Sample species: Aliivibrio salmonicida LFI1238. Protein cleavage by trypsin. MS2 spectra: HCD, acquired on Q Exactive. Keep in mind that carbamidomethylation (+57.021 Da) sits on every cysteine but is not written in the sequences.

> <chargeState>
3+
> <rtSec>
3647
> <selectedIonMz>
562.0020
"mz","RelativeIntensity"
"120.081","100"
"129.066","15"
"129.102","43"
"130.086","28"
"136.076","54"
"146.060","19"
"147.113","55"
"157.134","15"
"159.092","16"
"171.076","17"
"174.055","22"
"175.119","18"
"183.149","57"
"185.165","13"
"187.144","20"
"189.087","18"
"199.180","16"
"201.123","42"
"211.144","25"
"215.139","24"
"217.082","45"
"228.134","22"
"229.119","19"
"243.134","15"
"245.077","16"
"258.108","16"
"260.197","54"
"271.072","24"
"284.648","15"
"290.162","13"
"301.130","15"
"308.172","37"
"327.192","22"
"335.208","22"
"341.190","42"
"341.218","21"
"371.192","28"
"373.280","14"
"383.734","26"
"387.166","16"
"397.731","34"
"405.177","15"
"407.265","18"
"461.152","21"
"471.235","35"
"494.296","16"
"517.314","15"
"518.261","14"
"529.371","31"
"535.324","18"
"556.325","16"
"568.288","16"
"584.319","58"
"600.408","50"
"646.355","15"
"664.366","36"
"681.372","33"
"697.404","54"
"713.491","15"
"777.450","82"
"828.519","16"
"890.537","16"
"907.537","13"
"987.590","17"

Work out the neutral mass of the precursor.
That works out to 1682.984 Da: (m/z − 1.00728) × 3.

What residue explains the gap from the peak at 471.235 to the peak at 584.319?
The spacing comes out at 113.084. That corresponds to leucine or isoleucine (L/I), residue mass 113.084.

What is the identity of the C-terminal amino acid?
K = lysine.

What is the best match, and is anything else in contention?
GIHYLLPILEQFLK
Match probability: 0.99
Next best: none

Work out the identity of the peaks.
mz,ion
147.113,y_1
260.197,y_2
407.265,y_3
535.324,y_4
664.366,y_5
777.450,y_6
890.537,y_7
987.590,y_8
494.296,y_8(2+)
308.172,b_3
471.235,b_4
584.319,b_5
697.404,b_6
397.731,b_7(2+)
907.537,b_8
129.102,y_1-18
130.086,y_1-17
517.314,y_4-18
646.355,y_5-18
290.162,b_3-18
556.325,precursor-17(3+)
183.149,internal LP-28
211.144,internal LP
215.139,internal LE-28
243.134,internal LE
258.108,internal EQ
301.130,internal HY
371.192,internal LEQ
387.166,internal EQF-18
405.177,internal EQF
518.261,internal LEQF
120.081,imm F
136.076,imm Y

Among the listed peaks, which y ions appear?
y1, y2, y3, y4, y5, y6, y7 and y8.

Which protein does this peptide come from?
Glycogen synthase (glgA, B6EQL7), residues 315 to 328.

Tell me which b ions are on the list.
b3, b4, b5, b6, b7 and b8.

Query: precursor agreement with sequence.
The calculated value is m/z 561.9993, and the resulting error is +4.9 ppm.